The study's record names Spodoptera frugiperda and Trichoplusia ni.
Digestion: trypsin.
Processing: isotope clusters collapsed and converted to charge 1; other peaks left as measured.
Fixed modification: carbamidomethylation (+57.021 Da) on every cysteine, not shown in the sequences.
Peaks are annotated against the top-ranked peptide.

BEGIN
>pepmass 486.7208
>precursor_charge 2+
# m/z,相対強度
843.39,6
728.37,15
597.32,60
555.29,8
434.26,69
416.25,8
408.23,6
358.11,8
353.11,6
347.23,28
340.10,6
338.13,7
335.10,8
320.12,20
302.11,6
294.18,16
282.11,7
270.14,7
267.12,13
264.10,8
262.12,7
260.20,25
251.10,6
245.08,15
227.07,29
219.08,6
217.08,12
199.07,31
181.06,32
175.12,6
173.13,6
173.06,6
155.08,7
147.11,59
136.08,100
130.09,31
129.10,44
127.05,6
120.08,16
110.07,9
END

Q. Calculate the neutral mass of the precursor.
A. 971.427 Da, calculated as (m/z − 1.00728) × 2.

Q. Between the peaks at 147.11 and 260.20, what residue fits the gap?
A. Taking the difference yields 113.09, in agreement with leucine or isoleucine (L/I), residue mass 113.08.

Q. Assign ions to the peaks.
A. {"129.10": "y1-H2O", "130.09": "y1-NH3", "136.08": "imm(Y)", "147.11": "y1", "217.08": "a2", "227.07": "b2-H2O", "245.08": "b2", "251.10": "int(YS)", "260.20": "y2", "320.12": "int(YSS-H2O)", "338.13": "int(YSS)", "347.23": "y3", "358.11": "b3-H2O", "416.25": "y4-H2O", "434.26": "y4", "597.32": "y5", "728.37": "y6", "843.39": "y7"}

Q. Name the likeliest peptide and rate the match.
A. EDMYSSLK (prob. 99%)

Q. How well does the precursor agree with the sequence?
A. Against the calculated m/z of 486.7208, the error is +0.1 ppm.